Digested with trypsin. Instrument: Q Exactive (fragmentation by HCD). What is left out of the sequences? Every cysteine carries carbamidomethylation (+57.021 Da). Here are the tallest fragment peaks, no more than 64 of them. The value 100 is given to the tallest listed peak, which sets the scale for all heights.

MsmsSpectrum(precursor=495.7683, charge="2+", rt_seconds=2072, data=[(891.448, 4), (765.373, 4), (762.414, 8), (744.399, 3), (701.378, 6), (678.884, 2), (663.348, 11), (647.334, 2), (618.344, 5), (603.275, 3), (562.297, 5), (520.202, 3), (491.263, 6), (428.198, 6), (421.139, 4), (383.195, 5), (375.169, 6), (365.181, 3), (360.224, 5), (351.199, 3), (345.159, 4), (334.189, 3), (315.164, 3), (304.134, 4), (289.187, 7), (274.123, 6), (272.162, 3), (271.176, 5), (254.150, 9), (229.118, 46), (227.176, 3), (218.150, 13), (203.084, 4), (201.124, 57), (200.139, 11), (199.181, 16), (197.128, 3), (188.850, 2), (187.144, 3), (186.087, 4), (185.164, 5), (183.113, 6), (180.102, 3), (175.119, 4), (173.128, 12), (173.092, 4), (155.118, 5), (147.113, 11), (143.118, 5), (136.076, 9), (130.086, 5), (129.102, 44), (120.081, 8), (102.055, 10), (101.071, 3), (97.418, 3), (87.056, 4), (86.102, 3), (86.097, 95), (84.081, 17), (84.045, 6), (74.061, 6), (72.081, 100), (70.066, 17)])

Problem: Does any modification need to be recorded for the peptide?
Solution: Negative.

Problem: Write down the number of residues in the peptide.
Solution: It has 10 residues.

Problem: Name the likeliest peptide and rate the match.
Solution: VEVTAMAAKA
P(correct): 99%

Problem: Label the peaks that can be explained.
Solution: 72.08 immonium V, 201.12 a2, 229.12 b2, 84.08 immonium K-NH3, 218.15 y2, 200.14 y2-H2O, 663.35 y7, 102.06 immonium E, 762.41 y8, 289.19 y3, 84.05 immonium E-H2O, 274.12 internal-AMA, 74.06 immonium T, 375.17 internal-TAMA, 491.26 y5, 360.22 y4, 562.30 y6, 271.18 y3-H2O, 345.16 internal-AMAA, 304.13 internal-TAM, 891.45 y9, 272.16 y3-NH3, 744.40 y8-H2O

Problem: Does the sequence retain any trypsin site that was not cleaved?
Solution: 1 missed: after K9.

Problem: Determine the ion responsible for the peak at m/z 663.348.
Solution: Assignment for m/z 663.348: y7, i.e. the last 7 residues (TAMAAKA), charge 1+.

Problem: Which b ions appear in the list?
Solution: b2.

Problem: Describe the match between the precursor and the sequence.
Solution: Error +0.5 ppm vs. calculated m/z 495.7681.